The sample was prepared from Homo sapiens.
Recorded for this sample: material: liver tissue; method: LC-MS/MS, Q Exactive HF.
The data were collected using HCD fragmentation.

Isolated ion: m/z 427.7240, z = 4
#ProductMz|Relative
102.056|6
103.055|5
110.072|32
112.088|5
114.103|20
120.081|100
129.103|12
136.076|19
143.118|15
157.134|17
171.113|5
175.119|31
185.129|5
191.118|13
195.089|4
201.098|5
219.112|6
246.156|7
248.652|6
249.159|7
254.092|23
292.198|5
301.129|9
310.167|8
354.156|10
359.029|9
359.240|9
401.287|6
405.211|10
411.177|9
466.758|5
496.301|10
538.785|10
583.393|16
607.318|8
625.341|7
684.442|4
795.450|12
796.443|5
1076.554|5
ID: FAIYHGSHGLEHIAR (confidence 0.99)
Mass error: +1.6 ppm; Backbone bonds with an ion: 10 of 14; Protein match: Glycine dehydrogenase (decarboxylating), mitochondrial (GLDC, P23378); Location: 395-409; Measured neutral mass: 1706.867 Da; Order taken from the database: F1-A2, I3-Y4, G6-S7, G9-L10
Peaks accounted for: 102.056 [Imm-E], 110.072 [Imm-H], 112.088 [Imm-R-17], 120.081 [Imm-F], 136.076 [Imm-Y], 143.118 [int. GL-28], 157.134 [int. AI-28], 171.113 [int. GL], 175.119 [y1], 185.129 [int. AI], 191.118 [a2], 195.089 [int. HG], 219.112 [b2], 246.156 [y2], 248.652 [y4^2], 301.129 [int. YH], 359.240 [y3], 405.211 [y11^3], 466.758 [y8^2], 496.301 [y4], 538.785 [y10^2], 607.318 [y11^2], 625.341 [y5], 795.450 [y7], 1076.554 [y10]